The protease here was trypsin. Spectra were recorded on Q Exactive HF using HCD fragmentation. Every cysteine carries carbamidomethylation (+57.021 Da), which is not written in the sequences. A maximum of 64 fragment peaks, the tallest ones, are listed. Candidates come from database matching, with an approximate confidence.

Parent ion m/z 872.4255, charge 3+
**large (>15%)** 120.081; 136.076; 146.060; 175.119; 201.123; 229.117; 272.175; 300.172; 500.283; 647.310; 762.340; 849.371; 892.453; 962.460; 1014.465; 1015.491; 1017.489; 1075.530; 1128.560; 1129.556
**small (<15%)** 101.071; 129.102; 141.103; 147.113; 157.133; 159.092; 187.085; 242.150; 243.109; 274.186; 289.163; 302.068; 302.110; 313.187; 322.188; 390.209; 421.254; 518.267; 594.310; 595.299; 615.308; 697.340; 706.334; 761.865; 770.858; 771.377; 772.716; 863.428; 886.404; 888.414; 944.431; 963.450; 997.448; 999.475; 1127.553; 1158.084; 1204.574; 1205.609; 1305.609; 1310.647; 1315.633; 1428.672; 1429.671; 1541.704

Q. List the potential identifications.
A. LWVDKYSPSSFTELLSDEQTNR 99%

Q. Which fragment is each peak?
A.
101.071 → immonium Q
120.081 → immonium F
136.076 → immonium Y
159.092 → immonium W
175.119 → y1
201.123 → LS internal
272.175 → a2
289.163 → y2
300.172 → b2
390.209 → y3
518.267 → y4
647.310 → y5
697.340 → b12-H2O(2+)
761.865 → b13-H2O(2+)
762.340 → y6
770.858 → b13(2+)
849.371 → y7
892.453 → b7
944.431 → y8-H2O
962.460 → y8
1075.530 → y9
1204.574 → y10
1305.609 → y11
1310.647 → b11

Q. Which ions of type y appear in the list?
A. y1, y2, y3, y4, y5, y6, y7, y8, y9, y10 and y11.

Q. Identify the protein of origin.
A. Chromosome transmission fidelity protein 18 homolog (CTF18, F4I5S3), residues 225 to 246; number of other genes with the same peptide: 3.